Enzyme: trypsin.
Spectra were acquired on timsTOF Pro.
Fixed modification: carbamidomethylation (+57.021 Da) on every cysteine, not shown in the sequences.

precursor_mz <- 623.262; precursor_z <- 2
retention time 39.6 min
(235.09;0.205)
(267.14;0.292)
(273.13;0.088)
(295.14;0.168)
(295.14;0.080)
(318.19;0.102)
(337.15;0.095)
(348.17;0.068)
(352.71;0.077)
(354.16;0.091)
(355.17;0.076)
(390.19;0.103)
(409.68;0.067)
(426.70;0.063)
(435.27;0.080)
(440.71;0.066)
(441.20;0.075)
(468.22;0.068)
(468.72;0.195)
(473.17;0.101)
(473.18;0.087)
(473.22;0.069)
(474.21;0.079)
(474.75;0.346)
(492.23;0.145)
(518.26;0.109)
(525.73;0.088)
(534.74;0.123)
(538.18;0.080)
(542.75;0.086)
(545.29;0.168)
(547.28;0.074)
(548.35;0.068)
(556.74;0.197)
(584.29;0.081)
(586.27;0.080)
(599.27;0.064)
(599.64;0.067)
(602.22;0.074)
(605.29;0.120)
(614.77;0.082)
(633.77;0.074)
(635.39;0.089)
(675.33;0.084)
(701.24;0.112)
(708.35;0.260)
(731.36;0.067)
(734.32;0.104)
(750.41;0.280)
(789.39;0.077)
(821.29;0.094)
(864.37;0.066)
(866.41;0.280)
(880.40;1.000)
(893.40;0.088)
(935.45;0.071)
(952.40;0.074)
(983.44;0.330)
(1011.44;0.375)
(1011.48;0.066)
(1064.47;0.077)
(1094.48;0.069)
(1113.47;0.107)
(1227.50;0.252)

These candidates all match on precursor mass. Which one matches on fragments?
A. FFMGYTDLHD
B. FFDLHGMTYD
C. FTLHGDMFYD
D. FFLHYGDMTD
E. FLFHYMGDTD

Answer: D (FFLHYGDMTD).

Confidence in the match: almost certain
Peak identities:
235.09 y2
295.14 b2
440.71 b7++
441.20 b7++ M+1
473.18 int(HYGD)
538.18 y5
545.29 b4
556.74 b9++
701.24 y6
708.35 b5
880.40 b7
983.44 a8
1011.44 b8
1094.48 b9-H2O